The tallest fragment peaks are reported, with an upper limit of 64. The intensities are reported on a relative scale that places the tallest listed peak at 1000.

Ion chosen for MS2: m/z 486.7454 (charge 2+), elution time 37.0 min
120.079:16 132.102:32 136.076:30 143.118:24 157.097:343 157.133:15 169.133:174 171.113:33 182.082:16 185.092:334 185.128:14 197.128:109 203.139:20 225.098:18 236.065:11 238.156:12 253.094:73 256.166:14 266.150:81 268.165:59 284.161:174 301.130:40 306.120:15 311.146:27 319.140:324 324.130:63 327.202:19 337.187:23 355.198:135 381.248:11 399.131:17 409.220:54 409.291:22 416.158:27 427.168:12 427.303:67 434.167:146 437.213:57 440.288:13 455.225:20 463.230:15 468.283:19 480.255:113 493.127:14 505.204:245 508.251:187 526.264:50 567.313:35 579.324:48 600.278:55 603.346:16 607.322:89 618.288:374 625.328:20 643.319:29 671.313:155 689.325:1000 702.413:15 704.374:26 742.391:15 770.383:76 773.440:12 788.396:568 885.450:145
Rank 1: SPVALADHY
P(correct): 0.99
Other possibilities: n/a
Formula: C44H65N11O14
Precursor mass error: +5.1 ppm
Backbone bonds with an ion: 8 of 8
Protein match: Probable G-protein coupled receptor 132 (GPR132, Q9UNW8)
Residues: 349-357
Protein's organism: Homo sapiens
Annotation: 689.325 -> y6; 788.396 -> y7; 618.288 -> y5; 157.097 -> a2; 185.092 -> b2; 319.140 -> y2; 505.204 -> y4; 284.161 -> b3; 169.133 -> internal PV-CO; 671.313 -> y6-H2O; 434.167 -> y3; 885.450 -> y8; 355.198 -> b4; 197.128 -> internal PV; 266.150 -> b3-H2O; 770.383 -> y7-H2O; 253.094 -> internal DH; 324.130 -> internal ADH; 268.165 -> internal PVA; 437.213 -> internal LADH; 600.278 -> y5-H2O; 301.130 -> y2-H2O; 567.313 -> internal PVALAD; 171.113 -> internal VA; 136.076 -> imm Y; 416.158 -> y3-H2O; 143.118 -> internal VA-CO; 337.187 -> b4-H2O; 468.283 -> b5; 327.202 -> a4; 225.098 -> internal DH-CO; 182.082 -> y1; 157.133 -> internal AL-CO; 256.166 -> a3; 185.128 -> internal AL; 440.288 -> a5; 381.248 -> internal PVAL

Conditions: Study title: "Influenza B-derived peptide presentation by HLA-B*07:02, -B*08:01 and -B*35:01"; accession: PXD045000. The sample derives from Homo sapiens. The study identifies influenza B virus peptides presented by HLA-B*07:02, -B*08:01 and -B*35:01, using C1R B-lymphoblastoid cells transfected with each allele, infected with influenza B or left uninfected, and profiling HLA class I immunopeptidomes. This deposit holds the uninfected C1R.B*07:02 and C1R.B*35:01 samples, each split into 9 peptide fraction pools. No protease was used to prepare these peptides. Acquired on Q Exactive.